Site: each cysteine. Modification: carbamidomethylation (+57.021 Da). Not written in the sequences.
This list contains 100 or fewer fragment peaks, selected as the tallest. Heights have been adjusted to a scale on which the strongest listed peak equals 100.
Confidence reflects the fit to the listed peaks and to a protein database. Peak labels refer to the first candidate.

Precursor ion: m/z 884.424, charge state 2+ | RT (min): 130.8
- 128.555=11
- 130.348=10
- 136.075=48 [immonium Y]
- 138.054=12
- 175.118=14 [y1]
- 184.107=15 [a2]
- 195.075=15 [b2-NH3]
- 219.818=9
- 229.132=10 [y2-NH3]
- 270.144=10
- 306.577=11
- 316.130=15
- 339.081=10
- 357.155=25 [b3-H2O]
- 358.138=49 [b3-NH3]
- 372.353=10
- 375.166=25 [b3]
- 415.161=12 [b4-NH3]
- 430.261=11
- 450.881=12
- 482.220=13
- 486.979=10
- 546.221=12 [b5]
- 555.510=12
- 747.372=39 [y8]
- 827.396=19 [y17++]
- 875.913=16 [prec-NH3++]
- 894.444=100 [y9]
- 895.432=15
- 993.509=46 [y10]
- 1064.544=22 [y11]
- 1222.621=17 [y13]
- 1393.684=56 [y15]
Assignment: NPYGNGTAVFTNSGAAAR
ID confidence: probable
Bonds covered: 8 of 17
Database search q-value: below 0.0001
Order not fixed by the main ion series: P2-Y3, G4-N5, G6-T7, T11-A17

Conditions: Species: Trichoplax sp. H2. Recorded for this sample: material: whole animals. Digested with trypsin. The peptide ions were fragmented by HCD; the mass spectrometer was Q Exactive.